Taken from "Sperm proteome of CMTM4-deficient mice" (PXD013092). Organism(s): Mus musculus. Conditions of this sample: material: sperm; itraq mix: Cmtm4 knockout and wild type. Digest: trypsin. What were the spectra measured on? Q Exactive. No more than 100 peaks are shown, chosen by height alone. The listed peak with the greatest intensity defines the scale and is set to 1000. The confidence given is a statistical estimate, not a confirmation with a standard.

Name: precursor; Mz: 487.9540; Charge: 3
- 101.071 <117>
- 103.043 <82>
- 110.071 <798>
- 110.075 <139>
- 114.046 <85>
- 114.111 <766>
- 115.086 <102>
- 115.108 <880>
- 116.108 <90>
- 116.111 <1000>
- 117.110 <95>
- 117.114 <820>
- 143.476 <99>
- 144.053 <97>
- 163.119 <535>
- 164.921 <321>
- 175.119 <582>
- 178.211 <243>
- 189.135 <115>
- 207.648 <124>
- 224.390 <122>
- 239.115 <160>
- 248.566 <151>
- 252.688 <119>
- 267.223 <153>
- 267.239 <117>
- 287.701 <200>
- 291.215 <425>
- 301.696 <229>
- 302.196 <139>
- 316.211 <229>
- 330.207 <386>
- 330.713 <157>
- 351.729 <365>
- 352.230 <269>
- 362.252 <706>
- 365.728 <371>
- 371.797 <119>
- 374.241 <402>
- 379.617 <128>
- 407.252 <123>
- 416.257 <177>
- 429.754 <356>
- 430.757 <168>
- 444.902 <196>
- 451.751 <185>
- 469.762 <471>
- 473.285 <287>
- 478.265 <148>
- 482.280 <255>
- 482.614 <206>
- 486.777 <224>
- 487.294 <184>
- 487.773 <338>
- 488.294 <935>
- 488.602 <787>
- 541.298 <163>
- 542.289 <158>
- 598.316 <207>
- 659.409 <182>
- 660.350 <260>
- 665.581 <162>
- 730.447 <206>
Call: [+144.1021]-K[+144.1021]GQGAQNQAK[+144.1021] (prob. 0.99)
Monoisotopic mass: 1460.8425 Da
Precursor mass error: -1.6 ppm
Explained intensity: 42%
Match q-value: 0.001
From protein: Ribosome-binding protein 1 (Rrbp1, Q99PL5)
Measured neutral mass: 1460.840 Da
Order not fixed by the main ion series: K1-Q3, N7-Q8
Explained peaks: 116.11: reporter ion, 115.11: reporter ion, 117.11: reporter ion, 114.11: reporter ion, 362.25: y(2), 291.22: y(1), 330.21: b(4)++, 365.73: b(5)++, 429.75: b(6)++, 473.29: y(3)-NH3, 482.28: precursor-NH3+++, 301.70: b(3)++, 730.45: b(5), 482.61: precursor-NH3+++ M+1, 659.41: b(4), 542.29: b(8)-NH3++, 478.27: b(7)-NH3++, 302.20: b(3)++ M+1, 101.07: imm(Q), 117.11: reporter ion, 116.11: reporter ion